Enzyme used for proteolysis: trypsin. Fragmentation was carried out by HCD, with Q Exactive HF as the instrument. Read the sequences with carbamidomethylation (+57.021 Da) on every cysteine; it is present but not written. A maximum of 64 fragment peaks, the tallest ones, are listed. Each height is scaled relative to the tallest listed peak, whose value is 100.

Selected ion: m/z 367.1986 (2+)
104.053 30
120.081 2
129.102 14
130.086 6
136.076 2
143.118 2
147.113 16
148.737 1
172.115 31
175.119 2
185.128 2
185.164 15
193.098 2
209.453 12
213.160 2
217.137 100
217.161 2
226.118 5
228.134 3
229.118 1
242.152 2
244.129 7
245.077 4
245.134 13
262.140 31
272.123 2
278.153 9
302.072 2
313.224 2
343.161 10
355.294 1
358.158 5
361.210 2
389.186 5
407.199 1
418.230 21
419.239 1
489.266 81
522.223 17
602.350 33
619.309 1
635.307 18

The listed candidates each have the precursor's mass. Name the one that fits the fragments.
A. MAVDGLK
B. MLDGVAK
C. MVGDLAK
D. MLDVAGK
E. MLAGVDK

E

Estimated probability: 99%
Matched peaks:
217.137 a2
489.266 y5
602.350 y6
262.140 y2
104.053 immonium M
418.230 y4
147.113 y1
129.102 y1-H2O
245.134 b2
343.161 internal AGVD
244.129 y2-H2O
130.086 y1-NH3
228.134 internal AGV
361.210 y3
185.128 internal LA
272.123 internal GVD
242.152 internal LAG